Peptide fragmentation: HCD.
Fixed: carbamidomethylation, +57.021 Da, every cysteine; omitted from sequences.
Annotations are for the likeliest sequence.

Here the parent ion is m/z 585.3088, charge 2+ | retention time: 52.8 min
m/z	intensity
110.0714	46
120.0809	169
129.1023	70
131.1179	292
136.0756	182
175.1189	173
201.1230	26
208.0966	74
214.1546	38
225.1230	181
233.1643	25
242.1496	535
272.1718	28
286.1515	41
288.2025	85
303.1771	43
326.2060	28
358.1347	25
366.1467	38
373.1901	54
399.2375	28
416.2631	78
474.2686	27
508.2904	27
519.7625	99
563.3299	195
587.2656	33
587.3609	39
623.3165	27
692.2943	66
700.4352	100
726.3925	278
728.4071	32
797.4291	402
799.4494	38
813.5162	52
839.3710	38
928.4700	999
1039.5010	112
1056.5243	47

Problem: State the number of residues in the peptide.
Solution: The peptide is 9 residues long.

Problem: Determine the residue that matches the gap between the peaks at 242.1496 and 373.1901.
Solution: They sit 131.0405 apart, and that matches methionine (M) (residue mass 131.0405).

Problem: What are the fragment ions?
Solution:
  120.08 imm. F
  136.08 imm. Y
  175.12 y1
  214.15 a2
  225.12 b2-NH3
  242.15 b2
  286.15 y2-NH3
  303.18 y2
  366.15 internal MAY
  373.19 b3
  399.24 y3-NH3
  416.26 y3
  563.33 y4
  726.39 y5
  797.43 y6
  928.47 y7
  1039.50 y8-NH3
  1056.52 y8

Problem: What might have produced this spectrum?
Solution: LQMAYFLQR
Probability: 99%

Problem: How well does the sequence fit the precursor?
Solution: m/z (calc) = 585.3104; error = -2.8 ppm.

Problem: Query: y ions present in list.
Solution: y1, y2, y3, y4, y5, y6, y7 and y8.

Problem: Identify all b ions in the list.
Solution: b2 and b3.